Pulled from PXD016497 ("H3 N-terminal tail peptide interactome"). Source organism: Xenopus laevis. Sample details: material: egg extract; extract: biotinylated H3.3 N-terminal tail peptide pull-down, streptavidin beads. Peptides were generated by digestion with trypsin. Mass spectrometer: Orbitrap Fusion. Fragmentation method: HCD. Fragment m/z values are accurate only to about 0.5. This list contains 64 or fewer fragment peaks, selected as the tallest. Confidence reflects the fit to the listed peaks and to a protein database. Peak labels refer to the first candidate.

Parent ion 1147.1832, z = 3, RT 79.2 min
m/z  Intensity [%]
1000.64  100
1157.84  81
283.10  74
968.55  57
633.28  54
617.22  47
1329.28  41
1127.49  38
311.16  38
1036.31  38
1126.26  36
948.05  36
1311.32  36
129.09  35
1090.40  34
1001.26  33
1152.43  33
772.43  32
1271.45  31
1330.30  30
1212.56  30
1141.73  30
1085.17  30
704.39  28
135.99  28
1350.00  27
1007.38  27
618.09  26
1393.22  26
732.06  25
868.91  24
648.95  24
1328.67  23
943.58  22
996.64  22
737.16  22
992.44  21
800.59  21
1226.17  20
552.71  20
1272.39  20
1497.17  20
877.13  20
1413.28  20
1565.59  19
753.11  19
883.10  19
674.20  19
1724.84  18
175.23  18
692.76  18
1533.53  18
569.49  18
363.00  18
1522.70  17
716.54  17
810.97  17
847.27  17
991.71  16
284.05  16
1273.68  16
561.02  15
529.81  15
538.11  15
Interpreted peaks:
- 1000.64: y17++
- 283.10: a2+
- 633.28: y5+
- 1127.49: b10+
- 311.16: b2+
- 1311.32: b12+
- 129.09: y1-H2O+
- 1271.45: y10+ or y22++
- 1085.17: b20++
- 135.99: imm(Y)
- 1007.38: y8+
- 1328.67: y23++
- 1565.59: y28++
- 991.71: y17-H2O++ or b18++
Match: YFSGEEADDIALEPEMGKDAYTFQVPNM(+15.99)QK
Confidence: 85%
Runners-up: YFSGEEADDIALEPEM(+15.99)GKDAYTFQVPNMQK (5%)
Chemical formula: C151H223N35O53S2 | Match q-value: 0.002